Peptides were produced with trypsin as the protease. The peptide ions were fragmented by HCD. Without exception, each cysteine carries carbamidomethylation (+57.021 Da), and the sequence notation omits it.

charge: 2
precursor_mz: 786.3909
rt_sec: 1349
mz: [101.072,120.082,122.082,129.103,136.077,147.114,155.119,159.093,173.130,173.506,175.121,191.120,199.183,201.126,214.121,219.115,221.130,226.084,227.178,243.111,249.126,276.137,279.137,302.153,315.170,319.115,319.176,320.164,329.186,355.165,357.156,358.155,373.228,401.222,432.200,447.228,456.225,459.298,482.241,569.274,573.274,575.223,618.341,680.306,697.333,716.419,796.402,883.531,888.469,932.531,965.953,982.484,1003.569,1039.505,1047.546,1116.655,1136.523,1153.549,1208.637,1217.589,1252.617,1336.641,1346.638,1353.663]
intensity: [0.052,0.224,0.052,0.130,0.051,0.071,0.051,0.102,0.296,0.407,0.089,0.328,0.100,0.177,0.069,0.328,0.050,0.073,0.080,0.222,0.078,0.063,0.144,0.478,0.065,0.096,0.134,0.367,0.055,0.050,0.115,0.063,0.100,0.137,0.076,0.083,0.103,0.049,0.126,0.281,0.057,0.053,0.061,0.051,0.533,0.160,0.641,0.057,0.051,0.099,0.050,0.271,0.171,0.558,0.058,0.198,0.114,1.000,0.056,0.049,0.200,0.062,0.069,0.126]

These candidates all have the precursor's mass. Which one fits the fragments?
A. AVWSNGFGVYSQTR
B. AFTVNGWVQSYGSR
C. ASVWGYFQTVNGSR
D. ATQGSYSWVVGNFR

Choice B (AFTVNGWVQSYGSR).

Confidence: 0.99
Fragment ions: 175.121 y1+, 319.176 y3+, 482.241 y4+, 569.274 y5+, 697.333 y6+, 796.402 y7+, 982.484 y8+, 1039.505 y9+, 1153.549 y10+, 1252.617 y11+, 1353.663 y12+, 219.115 b2+, 320.164 b3+, 680.306 y6-NH3+, 1136.523 y10-NH3+, 1336.641 y12-NH3+, 302.153 b3-H2O+, 401.222 b4-H2O+, 573.274 b6-NH3+, 191.120 a2+, 173.130 internal TV-CO, 201.126 internal TV, 214.121 internal VN, 221.130 internal FT-CO, 249.126 internal FT, 315.170 internal TVN, 358.155 internal NGW, 101.072 imm. Q, 120.082 imm. F, 136.077 imm. Y, 159.093 imm. W